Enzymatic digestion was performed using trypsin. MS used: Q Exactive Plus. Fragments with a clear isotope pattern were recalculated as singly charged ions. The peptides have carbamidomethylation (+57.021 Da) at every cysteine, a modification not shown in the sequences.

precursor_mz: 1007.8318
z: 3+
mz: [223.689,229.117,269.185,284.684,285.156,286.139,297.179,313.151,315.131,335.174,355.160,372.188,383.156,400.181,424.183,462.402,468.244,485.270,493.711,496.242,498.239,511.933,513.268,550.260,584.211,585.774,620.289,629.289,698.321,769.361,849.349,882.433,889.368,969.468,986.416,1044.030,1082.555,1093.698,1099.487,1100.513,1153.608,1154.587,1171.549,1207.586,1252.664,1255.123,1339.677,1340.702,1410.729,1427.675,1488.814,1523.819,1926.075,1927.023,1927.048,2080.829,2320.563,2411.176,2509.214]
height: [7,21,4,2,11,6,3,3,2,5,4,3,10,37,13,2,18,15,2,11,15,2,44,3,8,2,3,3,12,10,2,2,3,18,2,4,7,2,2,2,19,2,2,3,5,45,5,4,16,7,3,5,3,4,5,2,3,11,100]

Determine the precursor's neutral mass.
3020.474 Da, from (m/z − 1.00728) × 3.

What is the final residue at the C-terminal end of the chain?
That is lysine (K).

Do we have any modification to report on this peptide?
No modification to report.

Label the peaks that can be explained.
mz,ion
335.174,y3
498.239,y4
698.321,y6
769.361,y7
882.433,y8
969.468,y9
1082.555,y10
1153.608,y11
1252.664,y12
1339.677,y13
1410.729,y14
1523.819,y15
2509.214,y24
1255.123,y24++
229.117,b2
286.139,b3
400.181,b4
513.268,b5
383.156,b4-NH3
496.242,b5-NH3
372.188,a4
485.270,a5
285.156,internal-LGN
424.183,internal-PPND
584.211,internal-PPNDC

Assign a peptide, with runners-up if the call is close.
{"DLGNLPPNDCPPAHLASVALSLAAEYGMK": "99%"}